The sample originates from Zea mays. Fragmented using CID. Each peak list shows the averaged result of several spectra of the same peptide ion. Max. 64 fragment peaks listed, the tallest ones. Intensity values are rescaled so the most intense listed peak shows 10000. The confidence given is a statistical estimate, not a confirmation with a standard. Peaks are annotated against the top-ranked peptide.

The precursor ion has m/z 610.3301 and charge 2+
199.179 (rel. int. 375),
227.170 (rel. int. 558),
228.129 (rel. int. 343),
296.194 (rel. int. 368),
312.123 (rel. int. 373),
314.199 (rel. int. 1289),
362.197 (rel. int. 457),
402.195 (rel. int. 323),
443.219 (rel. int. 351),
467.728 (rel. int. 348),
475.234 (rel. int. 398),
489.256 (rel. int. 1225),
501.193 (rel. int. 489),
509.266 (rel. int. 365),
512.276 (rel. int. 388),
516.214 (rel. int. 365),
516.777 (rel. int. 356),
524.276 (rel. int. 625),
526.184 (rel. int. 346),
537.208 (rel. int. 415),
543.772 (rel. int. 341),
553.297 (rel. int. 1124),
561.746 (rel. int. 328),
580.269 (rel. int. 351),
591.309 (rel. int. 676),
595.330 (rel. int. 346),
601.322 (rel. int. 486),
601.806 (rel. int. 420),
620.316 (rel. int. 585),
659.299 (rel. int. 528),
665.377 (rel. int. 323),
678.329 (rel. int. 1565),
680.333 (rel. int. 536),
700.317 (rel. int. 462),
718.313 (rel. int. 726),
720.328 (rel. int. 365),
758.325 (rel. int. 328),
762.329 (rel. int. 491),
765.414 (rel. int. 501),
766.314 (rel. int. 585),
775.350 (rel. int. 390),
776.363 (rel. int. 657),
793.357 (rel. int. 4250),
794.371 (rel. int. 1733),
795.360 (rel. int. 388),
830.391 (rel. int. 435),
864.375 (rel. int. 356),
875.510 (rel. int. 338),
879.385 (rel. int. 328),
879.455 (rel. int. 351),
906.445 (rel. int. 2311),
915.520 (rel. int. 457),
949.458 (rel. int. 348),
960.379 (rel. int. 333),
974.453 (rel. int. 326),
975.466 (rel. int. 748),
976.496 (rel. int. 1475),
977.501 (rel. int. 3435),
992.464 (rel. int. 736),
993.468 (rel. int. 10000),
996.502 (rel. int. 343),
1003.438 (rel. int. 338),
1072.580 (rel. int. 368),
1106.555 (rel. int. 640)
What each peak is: 362.197: y3 +NTK, 591.309: y6 +TAG, 678.329: y7 +S, 793.357: y8 +D, 906.445: y9 +I, 993.468: y10 +S, 1106.555: y11 +I, 227.170: b2 +II, 314.199: b3 +S, 402.195: y4-17, 775.350: y8-18, 975.466: y10-18, 296.194: b3-18, 199.179: a2, 601.322: precursor-18(2+), 601.806: precursor-17(2+), 794.371: y8 13C
Matches:
1) IISIDSTAGNTK (0.99)
Elemental formula: C51H90N14O20 | Cleavages seen: 7 of 11